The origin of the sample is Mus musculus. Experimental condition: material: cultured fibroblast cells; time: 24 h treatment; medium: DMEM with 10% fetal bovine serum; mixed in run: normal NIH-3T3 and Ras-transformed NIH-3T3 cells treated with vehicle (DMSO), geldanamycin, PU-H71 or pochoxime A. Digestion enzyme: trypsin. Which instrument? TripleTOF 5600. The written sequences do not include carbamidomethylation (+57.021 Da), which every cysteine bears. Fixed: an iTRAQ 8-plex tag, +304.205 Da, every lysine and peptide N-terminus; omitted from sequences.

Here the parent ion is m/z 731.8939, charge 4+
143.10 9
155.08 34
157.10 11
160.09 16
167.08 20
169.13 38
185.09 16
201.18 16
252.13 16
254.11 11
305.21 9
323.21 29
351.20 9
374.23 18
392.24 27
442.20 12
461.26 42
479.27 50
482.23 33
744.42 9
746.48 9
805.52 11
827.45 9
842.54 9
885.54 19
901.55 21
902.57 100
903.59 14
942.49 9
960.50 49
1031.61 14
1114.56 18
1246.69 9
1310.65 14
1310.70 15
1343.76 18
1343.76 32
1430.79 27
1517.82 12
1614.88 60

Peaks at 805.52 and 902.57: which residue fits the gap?
The gap equals 97.05 and corresponds to proline (P), which has a residue mass of 97.05.

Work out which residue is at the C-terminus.
Arginine, R.

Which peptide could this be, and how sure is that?
SSPPATDPGPVPSSPSQEPPTKR
Conf.: 99%

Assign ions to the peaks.
902.57 (y5) | 1614.88 (y12) | 479.27 (b2) | 960.50 (b7) | 461.26 (b2-H2O) | 155.08 (int(PG)) | 482.23 (int(PPATD)) | 392.24 (b1) | 1430.79 (y10) | 167.08 (int(SP-H2O)) | 885.54 (y5-NH3) | 1343.76 (y9) | 1114.56 (b9) | 252.13 (int(PGP)) | 185.09 (int(SP)) | 1310.70 (b11) | 1031.61 (y6) | 1517.82 (y11) | 805.52 (y4) | 157.10 (int(SP-CO)) | 1246.69 (y8) | 744.42 (b5) | 942.49 (b7-H2O) | 351.20 (int(PGPV)) | 827.45 (b6-H2O)

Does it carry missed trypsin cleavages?
1 skipped, after K22.

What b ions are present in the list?
b1, b2, b5, b7, b9 and b11.

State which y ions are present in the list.
y4, y5, y6, y8, y9, y10, y11 and y12.

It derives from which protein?
UBX domain-containing protein 1 (Ubxn1, Q922Y1), residues 187 to 209.